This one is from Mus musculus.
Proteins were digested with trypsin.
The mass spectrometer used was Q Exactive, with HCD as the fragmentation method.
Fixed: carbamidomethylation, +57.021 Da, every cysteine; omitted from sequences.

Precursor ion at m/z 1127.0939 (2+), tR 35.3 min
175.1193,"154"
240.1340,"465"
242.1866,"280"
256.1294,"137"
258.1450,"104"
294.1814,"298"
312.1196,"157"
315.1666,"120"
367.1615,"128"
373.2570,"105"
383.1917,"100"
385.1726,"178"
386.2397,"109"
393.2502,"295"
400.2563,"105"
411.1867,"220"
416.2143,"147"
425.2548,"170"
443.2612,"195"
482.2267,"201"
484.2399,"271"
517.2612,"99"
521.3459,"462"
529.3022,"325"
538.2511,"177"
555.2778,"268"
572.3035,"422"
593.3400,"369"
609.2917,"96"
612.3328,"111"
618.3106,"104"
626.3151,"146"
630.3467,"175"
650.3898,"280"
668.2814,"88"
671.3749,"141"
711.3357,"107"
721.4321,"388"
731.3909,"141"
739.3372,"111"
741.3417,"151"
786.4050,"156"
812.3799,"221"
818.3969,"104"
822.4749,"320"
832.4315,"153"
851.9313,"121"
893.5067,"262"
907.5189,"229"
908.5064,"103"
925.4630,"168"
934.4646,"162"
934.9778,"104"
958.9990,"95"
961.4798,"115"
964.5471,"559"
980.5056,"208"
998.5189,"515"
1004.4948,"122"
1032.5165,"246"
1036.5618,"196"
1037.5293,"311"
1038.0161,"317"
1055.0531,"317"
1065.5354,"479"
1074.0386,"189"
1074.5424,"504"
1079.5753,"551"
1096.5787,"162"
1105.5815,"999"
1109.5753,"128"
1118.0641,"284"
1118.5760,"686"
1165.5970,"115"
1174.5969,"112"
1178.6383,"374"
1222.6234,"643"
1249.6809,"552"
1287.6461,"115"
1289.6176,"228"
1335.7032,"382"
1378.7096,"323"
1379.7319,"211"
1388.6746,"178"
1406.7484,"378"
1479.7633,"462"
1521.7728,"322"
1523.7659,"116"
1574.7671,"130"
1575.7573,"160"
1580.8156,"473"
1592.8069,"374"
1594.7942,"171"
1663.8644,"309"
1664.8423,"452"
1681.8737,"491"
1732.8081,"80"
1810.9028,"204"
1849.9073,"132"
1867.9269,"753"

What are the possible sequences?
[Carbamyl]-TLKGETTTEAVDAATAEKVFK
Confidence: probable, 90%

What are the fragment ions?
y18 (1867.9269) | precursor-17^2 (1118.5760) | y9 (964.5471) | y12 (1249.6809) | y10 (1079.5753) | y19^2 (998.5189) | y16 (1681.8737) | y15 (1580.8156) | b2-18 (240.1340) | y14 (1479.7633) | y4 (521.3459) | y16-17 (1664.8423) | b5 (572.3035) | y6 (721.4321) | y11 (1178.6383) | y13 (1378.7096) | y7 (822.4749) | y20^2 (1055.0531) | y16-18 (1663.8644) | y2 (294.1814) | y3 (393.2502) | precursor-18^2 (1118.0641) | y5 (650.3898) | int. LK (242.1866) | b5-17 (555.2778) | y8 (893.5067) | b12 (1289.6176) | b19^2 (980.5056) | y17 (1810.9028) | b4 (443.2612) | b4-18 (425.2548) | y18-18^2 (925.4630) | y18^2 (934.4646) | y16-18^2 (832.4315) | int. KGET (416.2143) | y14-18^2 (731.3909) | y18-18 (1849.9073) | b9 (1004.4948) | int. KGE (315.1666) | b11 (1174.5969) | b3 (386.2397) | b2 (258.1450) | b17 (1732.8081)

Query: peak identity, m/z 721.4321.
m/z 721.4321 is identified as y6, representing the last 6 residues (AEKVFK), charge 1+.

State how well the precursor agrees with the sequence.
Theoretical m/z = 1127.0841, thus error = +8.7 ppm.

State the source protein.
Immunoglobulin G-binding protein G (spg, P06654, Streptococcus sp.), residues 237 to 257.